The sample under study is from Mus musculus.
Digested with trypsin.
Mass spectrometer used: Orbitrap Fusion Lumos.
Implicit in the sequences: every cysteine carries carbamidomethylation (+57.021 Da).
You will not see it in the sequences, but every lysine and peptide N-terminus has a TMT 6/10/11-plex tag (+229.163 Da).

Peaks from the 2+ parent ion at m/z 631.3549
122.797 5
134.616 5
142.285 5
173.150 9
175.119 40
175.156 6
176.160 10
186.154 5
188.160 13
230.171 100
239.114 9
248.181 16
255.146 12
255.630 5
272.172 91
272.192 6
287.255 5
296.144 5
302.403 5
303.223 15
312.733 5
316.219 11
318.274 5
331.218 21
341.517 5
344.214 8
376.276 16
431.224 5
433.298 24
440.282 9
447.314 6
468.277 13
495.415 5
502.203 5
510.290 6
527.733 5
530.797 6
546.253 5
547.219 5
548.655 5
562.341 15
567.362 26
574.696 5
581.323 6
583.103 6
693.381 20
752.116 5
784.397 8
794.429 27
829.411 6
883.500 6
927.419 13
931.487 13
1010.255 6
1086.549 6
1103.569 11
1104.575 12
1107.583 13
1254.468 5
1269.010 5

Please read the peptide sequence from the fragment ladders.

The precursor is at m/z 631.3549, its charge is 2+, and its neutral mass is 1260.695 Da.

y ladder as read from the C-terminus, with water plus a proton (19.018) as the base:
y1 376.276: +357.258 = K(+229.16)
y2 433.298: +57.022 = G
y3 562.341: +129.043 = E
y4 693.381: +131.040 = M
y5 794.429: +101.048 = T
y6 931.487: +137.058 = H
Mass difference, last y ion to MH+: 330.22 = T with the terminal +229.16

From the N-terminus, the b series, with one proton (1.007) as its origin:
b1 331.218: +330.211 = T with the terminal +229.16
b2 468.277: +137.059 = H
b ion 829.411: +361.134 = a gap of unknown composition
From: last b ion; to: whole peptide (MH+ - H2O); difference: 414.28 = maybe G + K(+229.16); order not shown

THTMEGK is the matched peptide, and its calculated mass is 1260.690 Da.

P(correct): 99%
What each peak is:
whole tag 230.171
y5 794.429
y2 433.298
b1 331.218
y4 693.381
y1 376.276
a1 303.223
y3 562.341
b2 468.277
y6 931.487
a2 440.282
b5 829.411